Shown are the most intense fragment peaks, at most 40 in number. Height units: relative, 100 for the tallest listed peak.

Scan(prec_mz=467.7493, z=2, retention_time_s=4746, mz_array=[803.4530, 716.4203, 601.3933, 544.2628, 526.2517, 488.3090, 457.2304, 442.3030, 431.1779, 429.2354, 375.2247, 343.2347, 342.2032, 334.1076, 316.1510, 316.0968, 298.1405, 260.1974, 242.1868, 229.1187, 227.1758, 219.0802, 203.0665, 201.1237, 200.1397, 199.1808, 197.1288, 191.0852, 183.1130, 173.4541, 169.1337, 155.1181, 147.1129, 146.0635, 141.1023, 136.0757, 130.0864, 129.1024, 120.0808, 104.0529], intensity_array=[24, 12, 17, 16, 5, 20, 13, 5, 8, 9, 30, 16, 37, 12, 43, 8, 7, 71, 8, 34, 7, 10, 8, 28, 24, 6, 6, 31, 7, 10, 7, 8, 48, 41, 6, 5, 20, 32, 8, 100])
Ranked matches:
1) MSDLLDLK - secure, 98%
Mass error: -0.1 ppm; Bond coverage: 7 of 7; Source protein: Adenylosuccinate synthetase (purA, O68581); Protein positions: 146-153; Measured neutral mass: 933.484 Da
Annotation: immonium M 104.0529, y1-H2O 129.1024, y1-NH3 130.0864, y1 147.1129, a2 191.0852, int. LL-CO 199.1808, int. DL-CO 201.1237, int. SD 203.0665, b2 219.0802, int. LL 227.1758, int. DL 229.1187, y2-H2O 242.1868, y2 260.1974, int. SDL-H2O 298.1405, b3-H2O 316.0968, int. SDL 316.1510, b3 334.1076, int. DLL 342.2032, y3 375.2247, int. SDLL 429.2354, int. DLLD 457.2304, y4 488.3090, y5 601.3933, y6 716.4203, y7 803.4530

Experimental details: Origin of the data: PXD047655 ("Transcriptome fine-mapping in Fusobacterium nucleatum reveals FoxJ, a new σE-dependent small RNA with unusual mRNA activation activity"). Sample species: Fusobacterium nucleatum subsp. nucleatum ATCC 23726. Conditions of this sample: strain: ATCC 23726; material: cells; genome: NZ_CP028109.1. The digest was prepared with trypsin. The measurements used Orbitrap Fusion as the mass spectrometer and HCD for fragmentation.